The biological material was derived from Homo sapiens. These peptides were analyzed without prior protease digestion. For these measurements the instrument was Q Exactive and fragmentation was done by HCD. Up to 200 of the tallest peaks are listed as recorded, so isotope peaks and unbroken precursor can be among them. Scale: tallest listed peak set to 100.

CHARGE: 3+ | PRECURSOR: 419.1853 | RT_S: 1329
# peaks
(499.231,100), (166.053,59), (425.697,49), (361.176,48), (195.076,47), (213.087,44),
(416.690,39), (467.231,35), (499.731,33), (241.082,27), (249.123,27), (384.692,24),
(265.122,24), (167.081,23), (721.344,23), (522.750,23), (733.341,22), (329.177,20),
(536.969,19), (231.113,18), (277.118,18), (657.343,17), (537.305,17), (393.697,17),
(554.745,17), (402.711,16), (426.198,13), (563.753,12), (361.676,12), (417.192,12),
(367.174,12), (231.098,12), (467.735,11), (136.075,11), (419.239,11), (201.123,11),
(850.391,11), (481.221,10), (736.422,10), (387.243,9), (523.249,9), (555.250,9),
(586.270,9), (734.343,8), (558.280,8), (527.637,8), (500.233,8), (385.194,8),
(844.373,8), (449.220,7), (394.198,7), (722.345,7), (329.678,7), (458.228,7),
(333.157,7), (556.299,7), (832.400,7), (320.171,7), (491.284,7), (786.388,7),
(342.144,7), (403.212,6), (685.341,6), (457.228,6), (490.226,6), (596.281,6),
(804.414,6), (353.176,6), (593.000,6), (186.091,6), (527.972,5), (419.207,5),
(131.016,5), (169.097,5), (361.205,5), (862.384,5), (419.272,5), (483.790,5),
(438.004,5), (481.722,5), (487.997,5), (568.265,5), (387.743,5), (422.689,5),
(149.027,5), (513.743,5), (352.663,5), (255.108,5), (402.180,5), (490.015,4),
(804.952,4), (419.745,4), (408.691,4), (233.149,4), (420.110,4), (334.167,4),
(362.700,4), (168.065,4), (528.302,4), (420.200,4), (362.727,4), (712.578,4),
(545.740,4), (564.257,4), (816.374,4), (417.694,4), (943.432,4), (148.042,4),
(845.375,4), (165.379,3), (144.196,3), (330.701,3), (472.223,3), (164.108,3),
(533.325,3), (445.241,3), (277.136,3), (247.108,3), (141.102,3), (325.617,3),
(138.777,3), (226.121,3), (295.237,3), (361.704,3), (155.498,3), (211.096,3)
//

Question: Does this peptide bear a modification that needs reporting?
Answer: Yes. Modification list: oxidation on M9.

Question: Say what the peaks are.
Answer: y7(2+) (499.231) | y1 (166.053) | y6(2+) (425.697) | y5(2+) (361.176) | y6-H2O(2+) (416.690) | y7-CH4SO(2+) (467.231) | y7(2+) M+1 (499.731) | b2-H2O (241.082) | y2 (265.122) | y5 (721.344) | y5-CH4SO(2+) (329.177) | y5-CH4SO (657.343) | y6-CH4SO(2+) (393.697) | y8-H2O(2+) (554.745) | y6(2+) M+1 (426.198) | y8(2+) (563.753) | y5(2+) M+1 (361.676) | y6-H2O(2+) M+1 (417.192) | a2 (231.098) | y7-CH4SO(2+) M+1 (467.735) | imm(Y) (136.075) | y2-CH4SO (201.123) | y6 (850.391) | y8-H2O(2+) M+1 (555.250) | EYRH internal (586.270) | y4 (558.280) | y7(2+) M+2 (500.233) | y6-CH4SO(2+) M+1 (394.198) | y5 M+1 (722.345) | y5-CH4SO(2+) M+1 (329.678) | y7(3+) (333.157) | YRHV internal (556.299) | y6-CH4SO (786.388) | YRH internal (457.228) | y7-H2O(2+) (490.226) | FEYR internal (596.281) | y5-NH3(2+) (352.663) | y3 (402.180) | y8(2+) M+1 (564.257) | y6-H2O(2+) M+2 (417.694) | y1-H2O (148.042)

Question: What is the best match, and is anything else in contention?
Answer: EEFEYRHVM(+15.99) 0.99